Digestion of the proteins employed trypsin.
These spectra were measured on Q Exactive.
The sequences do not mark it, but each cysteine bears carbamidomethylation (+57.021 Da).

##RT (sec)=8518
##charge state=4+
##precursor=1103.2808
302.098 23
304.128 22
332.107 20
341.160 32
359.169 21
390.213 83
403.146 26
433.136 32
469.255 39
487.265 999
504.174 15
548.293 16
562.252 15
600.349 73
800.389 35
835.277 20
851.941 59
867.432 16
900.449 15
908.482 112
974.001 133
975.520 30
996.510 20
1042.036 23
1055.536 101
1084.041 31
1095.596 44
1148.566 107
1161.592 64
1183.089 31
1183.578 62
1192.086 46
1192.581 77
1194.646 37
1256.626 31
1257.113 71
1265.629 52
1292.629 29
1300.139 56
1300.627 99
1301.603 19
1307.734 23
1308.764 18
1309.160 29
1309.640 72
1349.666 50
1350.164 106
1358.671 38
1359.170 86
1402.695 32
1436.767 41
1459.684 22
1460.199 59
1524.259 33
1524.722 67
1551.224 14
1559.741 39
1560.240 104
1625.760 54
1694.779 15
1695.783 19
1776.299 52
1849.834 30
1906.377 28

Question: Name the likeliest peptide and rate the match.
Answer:
1. TAIRDENPVVVLEHELMYGESFSVSDEAMGEDFLIPWGK 0.99

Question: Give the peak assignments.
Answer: [(390.21, "y3"), (487.27, "y4"), (600.35, "y5"), (975.52, "y8"), (1161.59, "y10"), (1292.63, "y11"), (1694.78, "y15"), (800.39, "b7"), (996.51, "b9"), (548.29, "b10++"), (1194.65, "b11"), (1307.73, "b12"), (1436.77, "b13"), (851.94, "b15++"), (908.48, "b16++"), (974.00, "b17++"), (1055.54, "b18++"), (1084.04, "b19++"), (1148.57, "b20++"), (1192.09, "b21++"), (1265.63, "b22++"), (1358.67, "b24++"), (1459.68, "b26++"), (1559.74, "b28++"), (469.26, "y4-H2O"), (1183.09, "b21-H2O++"), (1183.58, "b21-NH3++"), (1256.63, "b22-H2O++"), (1257.11, "b22-NH3++"), (1300.14, "b23-H2O++"), (1300.63, "b23-NH3++"), (1349.67, "b24-H2O++"), (1350.16, "b24-NH3++"), (1551.22, "b28-NH3++"), (302.10, "internal GED"), (332.11, "internal SDE"), (341.16, "internal PWG"), (403.15, "internal SDEA"), (433.14, "internal MGED"), (1192.58, "b21++ isotope"), (1359.17, "b24++ isotope"), (1560.24, "b28++ isotope"), (1695.78, "y15 isotope")]

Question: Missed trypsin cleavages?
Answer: The chain stayed uncut after R4, which makes 1.

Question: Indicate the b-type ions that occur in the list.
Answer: b7, b9, b10, b11, b12, b13, b15, b16, b17, b18, b19, b20, b21, b22, b24, b26 and b28.

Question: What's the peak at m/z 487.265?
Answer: The peak at m/z 487.265 comes from y4, that is, the last 4 residues (PWGK), charge 1+.

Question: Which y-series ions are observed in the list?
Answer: y3, y4, y5, y8, y10, y11 and y15.